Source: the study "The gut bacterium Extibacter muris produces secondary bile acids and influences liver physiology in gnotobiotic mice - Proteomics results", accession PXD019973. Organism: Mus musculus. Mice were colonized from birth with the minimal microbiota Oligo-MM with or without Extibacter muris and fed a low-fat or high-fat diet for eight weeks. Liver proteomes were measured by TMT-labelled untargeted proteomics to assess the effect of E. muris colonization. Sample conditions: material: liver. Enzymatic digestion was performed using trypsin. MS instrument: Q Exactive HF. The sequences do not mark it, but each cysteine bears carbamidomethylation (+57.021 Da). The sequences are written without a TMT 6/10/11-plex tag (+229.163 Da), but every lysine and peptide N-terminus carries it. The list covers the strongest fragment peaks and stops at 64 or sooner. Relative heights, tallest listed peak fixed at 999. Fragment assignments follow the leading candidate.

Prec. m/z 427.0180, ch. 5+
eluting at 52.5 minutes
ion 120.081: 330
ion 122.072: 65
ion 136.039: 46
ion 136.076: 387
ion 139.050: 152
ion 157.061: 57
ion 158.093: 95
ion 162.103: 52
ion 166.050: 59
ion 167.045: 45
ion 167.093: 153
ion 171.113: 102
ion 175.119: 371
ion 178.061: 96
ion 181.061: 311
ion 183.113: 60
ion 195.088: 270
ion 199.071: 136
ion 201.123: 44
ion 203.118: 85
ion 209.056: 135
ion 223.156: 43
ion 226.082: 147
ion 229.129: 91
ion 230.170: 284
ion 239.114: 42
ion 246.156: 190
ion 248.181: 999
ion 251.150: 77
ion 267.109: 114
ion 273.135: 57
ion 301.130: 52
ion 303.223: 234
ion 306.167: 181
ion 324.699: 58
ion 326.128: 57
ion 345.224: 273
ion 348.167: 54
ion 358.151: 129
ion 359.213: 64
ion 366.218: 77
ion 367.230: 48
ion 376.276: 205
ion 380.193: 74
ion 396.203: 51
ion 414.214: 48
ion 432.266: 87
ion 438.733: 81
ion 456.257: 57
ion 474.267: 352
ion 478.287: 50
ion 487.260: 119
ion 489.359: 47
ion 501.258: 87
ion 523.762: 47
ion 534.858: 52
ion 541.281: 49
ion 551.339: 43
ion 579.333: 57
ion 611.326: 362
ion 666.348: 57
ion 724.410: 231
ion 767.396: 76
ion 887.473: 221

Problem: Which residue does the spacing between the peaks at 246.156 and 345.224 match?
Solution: Subtraction gives 99.068, which matches the residue mass of valine (V) (99.068).

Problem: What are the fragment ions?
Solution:
mz,ion
175.119,y1 +R
246.156,y2 +A
345.224,y3 +V
474.267,y4 +E
611.326,y5 +H
306.167,y5 2+
724.410,y6 +L
887.473,y7 +Y
541.281,y9 2+ +GH
359.213,b1 +E
158.093,y1-NH3
229.129,y2-NH3
456.257,y4-H2O
326.128,MGH internal
358.151,GHY internal
380.193,LHE internal
414.214,HYL internal
120.081,Imm-F
136.076,Imm-Y
230.170,cleaved tag

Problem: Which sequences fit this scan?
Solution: ENPTTFMGHYLHEVAR
How sure: firm, 99%

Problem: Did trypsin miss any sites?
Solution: It has none.

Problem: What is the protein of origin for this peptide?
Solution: Albumin (Alb, P07724), residues 153 to 168.

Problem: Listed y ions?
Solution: y1, y2, y3, y4, y5, y6, y7 and y9.

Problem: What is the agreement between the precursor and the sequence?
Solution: The m/z should be 427.0177 in theory, so the error is +0.8 ppm.